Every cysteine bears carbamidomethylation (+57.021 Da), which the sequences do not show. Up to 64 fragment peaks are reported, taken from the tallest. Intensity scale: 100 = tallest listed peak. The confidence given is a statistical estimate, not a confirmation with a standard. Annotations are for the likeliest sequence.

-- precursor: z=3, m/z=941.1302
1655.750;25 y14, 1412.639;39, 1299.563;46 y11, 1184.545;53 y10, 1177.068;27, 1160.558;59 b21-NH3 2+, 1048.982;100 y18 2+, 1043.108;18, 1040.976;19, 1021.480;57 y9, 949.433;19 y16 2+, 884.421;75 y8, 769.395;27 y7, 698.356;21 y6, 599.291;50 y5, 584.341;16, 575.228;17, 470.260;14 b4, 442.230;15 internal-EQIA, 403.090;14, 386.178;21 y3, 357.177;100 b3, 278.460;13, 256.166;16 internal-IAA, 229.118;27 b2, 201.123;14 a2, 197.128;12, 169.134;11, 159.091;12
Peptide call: VEQIAAIAQELNELDYHDAVNVND[-18.0106]R - 85%
Modifications: dehydration on D24; Mass error: +0.3 ppm; Cleavages seen: 14 of 24; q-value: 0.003; Precursor neutral mass: 2820.369 Da; Stretches of unproven order: V1-E2, A5-I7, A8-Q9, E10-L11, N12-L14, N21-V22, N23-R25

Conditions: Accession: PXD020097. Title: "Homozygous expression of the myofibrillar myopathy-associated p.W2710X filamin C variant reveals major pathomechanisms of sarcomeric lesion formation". Sample: Mus musculus. The study examines homozygous knock-in mice carrying the myofibrillar myopathy-associated filamin C p.W2711X truncation to uncover mechanisms of sarcomeric lesion formation. Type I and type II fibers were laser-microdissected from soleus muscle of homozygous and wild-type mice and compared by label-free spectral-counting proteomics. Digestion of the proteins employed trypsin. Acquisition instrument: Q Exactive.